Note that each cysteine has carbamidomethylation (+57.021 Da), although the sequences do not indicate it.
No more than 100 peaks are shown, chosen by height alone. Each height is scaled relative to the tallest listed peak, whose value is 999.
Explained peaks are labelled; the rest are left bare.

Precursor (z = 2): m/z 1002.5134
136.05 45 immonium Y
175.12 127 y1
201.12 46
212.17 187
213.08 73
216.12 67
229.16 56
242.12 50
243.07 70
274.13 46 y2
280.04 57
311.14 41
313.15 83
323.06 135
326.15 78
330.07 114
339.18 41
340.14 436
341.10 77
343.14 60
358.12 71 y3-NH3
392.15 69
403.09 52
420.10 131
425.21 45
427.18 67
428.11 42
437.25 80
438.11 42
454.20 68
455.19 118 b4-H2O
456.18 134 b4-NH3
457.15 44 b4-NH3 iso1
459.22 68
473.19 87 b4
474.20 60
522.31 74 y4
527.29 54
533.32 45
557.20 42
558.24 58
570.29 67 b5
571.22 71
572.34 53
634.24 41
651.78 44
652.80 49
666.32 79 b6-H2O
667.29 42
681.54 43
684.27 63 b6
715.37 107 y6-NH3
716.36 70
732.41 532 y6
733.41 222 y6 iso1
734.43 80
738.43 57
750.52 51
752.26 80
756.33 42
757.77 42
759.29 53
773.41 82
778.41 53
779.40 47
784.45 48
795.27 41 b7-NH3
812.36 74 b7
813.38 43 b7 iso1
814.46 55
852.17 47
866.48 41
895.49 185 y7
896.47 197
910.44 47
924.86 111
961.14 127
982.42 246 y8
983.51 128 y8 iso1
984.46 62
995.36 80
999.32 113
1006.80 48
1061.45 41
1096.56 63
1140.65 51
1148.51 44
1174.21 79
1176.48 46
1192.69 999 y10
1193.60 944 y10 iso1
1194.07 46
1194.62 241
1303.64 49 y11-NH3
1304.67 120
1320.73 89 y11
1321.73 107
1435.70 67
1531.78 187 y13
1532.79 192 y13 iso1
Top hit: (ac)-TSQNPNQPISYPIFTVR
Reliability: 99%
Other candidates: n/a
Monoisotopic mass: 2003.0112 Da
Precursor error: +0.5 ppm
Cleavages seen: 10 of 16
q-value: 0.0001
Protein: Cytochrome b559 subunit beta (psbF, Q10YS9)
Residues: 2-18
Protein's organism: Trichodesmium erythraeum
Measured neutral mass: 2003.012 Da
Order not fixed by the main ion series: T1-N4, P8-I9, P12-I13, F14-T15

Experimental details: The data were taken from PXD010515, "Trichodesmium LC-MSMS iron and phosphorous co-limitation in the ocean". Organism(s): Trichodesmium erythraeum IMS101. Proteins extracted, embedded in polyacrylamide tube gel, reduced, alkylated, trypsin digested, peptides extracted; label-free LC-MS/MS on Orbitrap Fusion. Experimental condition: strain: IMS101. Enzyme used for proteolysis: trypsin. For these measurements the instrument was Orbitrap Fusion. Fragment masses are of low resolution, good to about 0.5 m/z.